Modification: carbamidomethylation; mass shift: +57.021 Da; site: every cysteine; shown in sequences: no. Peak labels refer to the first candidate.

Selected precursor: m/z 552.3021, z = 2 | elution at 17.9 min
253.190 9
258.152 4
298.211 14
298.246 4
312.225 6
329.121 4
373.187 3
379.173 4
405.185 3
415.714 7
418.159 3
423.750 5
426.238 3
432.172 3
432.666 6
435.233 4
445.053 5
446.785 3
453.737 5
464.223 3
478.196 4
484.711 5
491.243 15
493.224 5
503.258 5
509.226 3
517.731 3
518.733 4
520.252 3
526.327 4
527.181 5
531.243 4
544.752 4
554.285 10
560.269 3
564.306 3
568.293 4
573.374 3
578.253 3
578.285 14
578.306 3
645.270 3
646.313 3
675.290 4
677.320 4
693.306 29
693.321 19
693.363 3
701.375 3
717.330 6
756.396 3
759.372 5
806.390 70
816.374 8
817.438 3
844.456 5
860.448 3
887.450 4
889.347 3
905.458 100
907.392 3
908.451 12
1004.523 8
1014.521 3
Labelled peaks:
m/z 491.243: y5
m/z 578.285: y6 +S
m/z 693.306: y7 +D
m/z 806.390: y8 +I
m/z 905.458: y9 +V
m/z 1004.523: y10 +V
m/z 298.211: b3 +VVV
m/z 526.327: b5 +ID
m/z 560.269: y6-H2O
m/z 675.290: y7-H2O
m/z 887.450: y9-H2O
Best candidate: VVVIDSGSAEK
Confidence: 99%
Runners-up: none close
Modifications: none
Elemental formula: C47H82N12O18
Intensity explained: 52%
Cleavages seen: 6 of 10
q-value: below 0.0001
From protein: Proline-rich extensin (BruAb2_0441, Q578R9)
Protein positions: 41-51
Species: Brucella abortus
Residues the ladder does not order: G7-K11

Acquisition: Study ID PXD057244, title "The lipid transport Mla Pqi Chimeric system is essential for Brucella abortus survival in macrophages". The sample was taken from Brucella abortus. Sample details: material: cell lysate; extract: Strep-tag affinity pull-down of MpcA (MagStrep XT beads). The digest was prepared with trypsin. Instrument = timsTOF Pro.